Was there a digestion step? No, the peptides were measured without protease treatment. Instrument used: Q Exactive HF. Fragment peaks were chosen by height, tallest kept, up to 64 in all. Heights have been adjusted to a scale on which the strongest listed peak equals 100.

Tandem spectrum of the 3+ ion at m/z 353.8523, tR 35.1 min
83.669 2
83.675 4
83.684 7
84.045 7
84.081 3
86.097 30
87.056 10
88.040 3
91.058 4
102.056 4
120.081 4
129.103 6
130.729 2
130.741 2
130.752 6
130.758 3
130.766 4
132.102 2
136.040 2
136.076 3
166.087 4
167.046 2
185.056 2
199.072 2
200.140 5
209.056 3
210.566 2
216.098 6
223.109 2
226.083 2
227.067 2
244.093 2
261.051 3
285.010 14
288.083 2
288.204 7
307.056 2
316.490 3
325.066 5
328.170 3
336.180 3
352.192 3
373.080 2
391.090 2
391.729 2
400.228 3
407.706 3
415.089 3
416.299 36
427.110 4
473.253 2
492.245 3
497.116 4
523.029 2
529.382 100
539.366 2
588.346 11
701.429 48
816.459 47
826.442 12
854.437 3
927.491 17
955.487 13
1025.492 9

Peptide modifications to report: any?
No modifications to list.

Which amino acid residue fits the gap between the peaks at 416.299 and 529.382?
Gap of 113.083 observed, consistent with residue mass 113.084 for leucine or isoleucine (L/I).

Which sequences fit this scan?
NEDGDIKRI
Certainty: 99%

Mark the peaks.
84.045 -> E-18 immonium, 84.081 -> K-17 immonium, 86.097 -> L/I immonium, 87.056 -> a1, 88.040 -> D immonium, 102.056 -> E immonium, 132.102 -> y1, 200.140 -> y3-17^2, 216.098 -> a2, 226.083 -> b2-18, 227.067 -> b2-17, 244.093 -> b2, 288.083 -> int. DGD, 288.204 -> y2, 416.299 -> y3, 473.253 -> y8^2, 529.382 -> y4, 701.429 -> y6, 816.459 -> y7, 927.491 -> y8-18

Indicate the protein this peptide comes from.
SUMO-activating enzyme subunit 2 (UBA2, Q9UBT2), residues 230 to 238.